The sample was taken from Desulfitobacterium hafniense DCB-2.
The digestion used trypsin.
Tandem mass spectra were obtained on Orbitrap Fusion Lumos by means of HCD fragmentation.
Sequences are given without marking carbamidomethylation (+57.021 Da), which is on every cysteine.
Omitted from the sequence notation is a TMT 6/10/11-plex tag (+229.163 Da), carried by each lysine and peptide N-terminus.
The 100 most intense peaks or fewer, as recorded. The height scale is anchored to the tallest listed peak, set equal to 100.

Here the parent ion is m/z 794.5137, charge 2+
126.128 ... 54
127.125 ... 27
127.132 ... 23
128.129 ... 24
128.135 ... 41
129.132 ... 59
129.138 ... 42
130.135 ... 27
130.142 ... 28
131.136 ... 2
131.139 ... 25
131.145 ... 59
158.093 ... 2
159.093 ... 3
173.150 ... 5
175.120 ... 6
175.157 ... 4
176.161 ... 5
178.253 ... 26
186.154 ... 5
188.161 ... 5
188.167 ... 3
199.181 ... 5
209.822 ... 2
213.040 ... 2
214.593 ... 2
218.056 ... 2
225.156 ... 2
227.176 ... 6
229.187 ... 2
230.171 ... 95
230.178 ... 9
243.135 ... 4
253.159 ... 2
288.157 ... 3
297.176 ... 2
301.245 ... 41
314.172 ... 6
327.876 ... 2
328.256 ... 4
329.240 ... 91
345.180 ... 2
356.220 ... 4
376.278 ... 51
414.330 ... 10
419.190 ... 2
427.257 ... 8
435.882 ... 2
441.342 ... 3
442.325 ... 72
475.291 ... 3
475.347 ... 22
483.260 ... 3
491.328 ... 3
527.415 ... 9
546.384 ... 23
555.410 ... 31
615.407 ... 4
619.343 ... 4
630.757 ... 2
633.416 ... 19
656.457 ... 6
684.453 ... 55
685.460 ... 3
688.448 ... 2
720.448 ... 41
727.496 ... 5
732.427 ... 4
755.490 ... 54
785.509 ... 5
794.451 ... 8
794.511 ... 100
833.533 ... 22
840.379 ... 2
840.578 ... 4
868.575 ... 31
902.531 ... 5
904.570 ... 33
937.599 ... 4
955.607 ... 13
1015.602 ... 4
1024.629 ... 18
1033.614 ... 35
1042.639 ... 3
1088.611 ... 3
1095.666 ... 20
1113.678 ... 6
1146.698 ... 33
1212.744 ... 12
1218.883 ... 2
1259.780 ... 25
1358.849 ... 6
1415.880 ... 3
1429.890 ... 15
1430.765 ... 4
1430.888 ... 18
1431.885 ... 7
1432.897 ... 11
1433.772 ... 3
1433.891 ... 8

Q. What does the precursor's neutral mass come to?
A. It is 1587.013 Da, since (m/z − 1.00728) × 2 gives that value.

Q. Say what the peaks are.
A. 376.278 -> y1, 475.347 -> y2, 546.384 -> y3, 633.416 -> y4, 720.448 -> y5, 833.533 -> y6, 904.570 -> y7, 1033.614 -> y8, 1146.698 -> y9, 1259.780 -> y10, 329.240 -> b1, 442.325 -> b2, 555.410 -> b3, 684.453 -> b4, 755.490 -> b5, 868.575 -> b6, 955.607 -> b7, 1042.639 -> b8, 1113.678 -> b9, 1212.744 -> b10, 615.407 -> y4-H2O, 1015.602 -> y8-H2O, 937.599 -> b7-H2O, 1024.629 -> b8-H2O, 1095.666 -> b9-H2O, 301.245 -> a1, 414.330 -> a2, 527.415 -> a3, 656.457 -> a4, 727.496 -> a5, 840.578 -> a6, 785.509 -> precursor-H2O++, 794.511 -> precursor++, 199.181 -> internal-II-CO, 227.176 -> internal-II, 243.135 -> internal-IE, 288.157 -> internal-ISS, 314.172 -> internal-IEA, 345.180 -> internal-SSAV, 356.220 -> internal-IIE, 427.257 -> internal-IIEA, 230.171 -> whole tag, 126.128 -> reporter ion, 127.125 -> reporter ion, 127.132 -> reporter ion, 128.129 -> reporter ion, 128.135 -> reporter ion, 129.132 -> reporter ion, 129.138 -> reporter ion, 130.135 -> reporter ion, 130.142 -> reporter ion, 131.136 -> reporter ion, 131.139 -> reporter ion, 131.145 -> reporter ion, 685.460 -> b4 13C

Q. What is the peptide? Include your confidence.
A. VIIEAISSAVK - almost certain
Further peaks fit a co-eluting peptide: GQGFILGWPLDR [z=2] - 175.120 -> y1, 619.343 -> b4, 732.427 -> b5, 902.531 -> b7, 1088.611 -> b8